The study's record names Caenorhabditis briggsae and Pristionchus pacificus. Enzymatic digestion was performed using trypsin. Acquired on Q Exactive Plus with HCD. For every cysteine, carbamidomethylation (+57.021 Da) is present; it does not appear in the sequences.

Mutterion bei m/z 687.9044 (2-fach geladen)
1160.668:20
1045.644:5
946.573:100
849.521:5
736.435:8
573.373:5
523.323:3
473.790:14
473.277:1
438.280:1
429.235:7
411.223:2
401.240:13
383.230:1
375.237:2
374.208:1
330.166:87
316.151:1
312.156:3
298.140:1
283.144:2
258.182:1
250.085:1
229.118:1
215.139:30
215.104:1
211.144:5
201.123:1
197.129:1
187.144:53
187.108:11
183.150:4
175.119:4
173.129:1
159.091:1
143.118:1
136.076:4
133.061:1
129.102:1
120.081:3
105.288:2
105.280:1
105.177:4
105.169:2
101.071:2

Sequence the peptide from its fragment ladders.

Precursor: m/z 687.9044; charge: 2+; neutral mass: 1373.794 Da.

Reading the y ions from the C-terminus, with water plus a proton (19.018) as the start:
y1 175.119: +156.101 = R
y3 375.237: +200.118 = maybe L/I + S, or T + V; order not shown
y5 573.373: +198.136 = maybe V + V
y6 736.435: +163.062 = Y
y7 849.521: +113.086 = L/I
y8 946.573: +97.052 = P
y9 1045.644: +99.071 = V
y10 1160.668: +115.024 = D
Gap between the last y ion and the whole peptide (MH+): 214.13 = maybe L/I + T; order not shown

b ladder as read from the N-terminus, with a proton (1.007) as the base:
b2 215.139: +214.132 = maybe L/I + T; order not shown
b3 330.166: +115.027 = D
b4 429.235: +99.069 = V

From these steps alone: <214.132>DVPLY<198.136><200.118>R. I and L are not distinguished.

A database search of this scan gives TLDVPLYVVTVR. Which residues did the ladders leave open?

214.132 = TL (calculated 214.132)
198.136 = VV (calculated 198.137)
200.118 = TV (calculated 200.116)
The peptide's calculated mass is 1373.792 Da.

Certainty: high
Explained peaks: y1 at 175.119 | y3 at 375.237 | y5 at 573.373 | y6 at 736.435 | y7 at 849.521 | y8 at 946.573 | y8²⁺ at 473.790 | y9 at 1045.644 | y9²⁺ at 523.323 | y10 at 1160.668 | b2 at 215.139 | b3 at 330.166 | b4 at 429.235 | b2-H2O at 197.129 | b3-H2O at 312.156 | b4-H2O at 411.223 | a2 at 187.144 | a4 at 401.240 | VT-CO internal at 173.129 | PL-CO internal at 183.150 | DV-CO internal at 187.108 | VT internal at 201.123 | PL internal at 211.144 | DV internal at 215.104 | LD internal at 229.118 | PLY internal at 374.208 | VPLY internal at 473.277 | imm Y at 136.076